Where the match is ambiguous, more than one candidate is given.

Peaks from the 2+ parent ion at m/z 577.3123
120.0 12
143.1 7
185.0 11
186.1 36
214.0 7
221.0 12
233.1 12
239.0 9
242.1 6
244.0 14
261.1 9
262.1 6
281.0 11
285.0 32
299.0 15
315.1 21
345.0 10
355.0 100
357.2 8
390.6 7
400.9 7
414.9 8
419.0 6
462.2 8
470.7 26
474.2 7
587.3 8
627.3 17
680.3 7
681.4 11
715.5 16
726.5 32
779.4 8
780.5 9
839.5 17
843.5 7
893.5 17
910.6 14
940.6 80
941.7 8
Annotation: y1+ +R[Label:13C(6)15N(4)] = 185.0, y2+ +N = 299.0, y6+ = 627.3, y7+ +V = 726.5, y8+ +I = 839.5, y9+ +A = 910.6, b2+ +DQ = 244.0, b3+ +A = 315.1, y2-H2O+ = 281.0, y9-NH3+ = 893.5
Matches: {"DQAIVSAVANR[Label:13C(6)15N(4)]": "99%"}
Modifications: a heavy SILAC label on R11; Formula: C41[13C]6H82N12[15N]4O17; Theoretical neutral mass: 1152.6127 Da; Intensity explained: 26%; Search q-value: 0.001; Organism: Homo sapiens; Measured neutral mass: 1152.610 Da; Order taken from the database: D1-Q2, S6-A9

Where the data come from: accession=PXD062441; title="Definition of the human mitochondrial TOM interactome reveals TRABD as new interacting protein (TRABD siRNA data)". Taxon: Homo sapiens. Proteolytic enzyme: trypsin. Tandem mass spectra were obtained on Orbitrap Ascend by means of HCD fragmentation. Fragment m/z values are accurate only to about 0.5.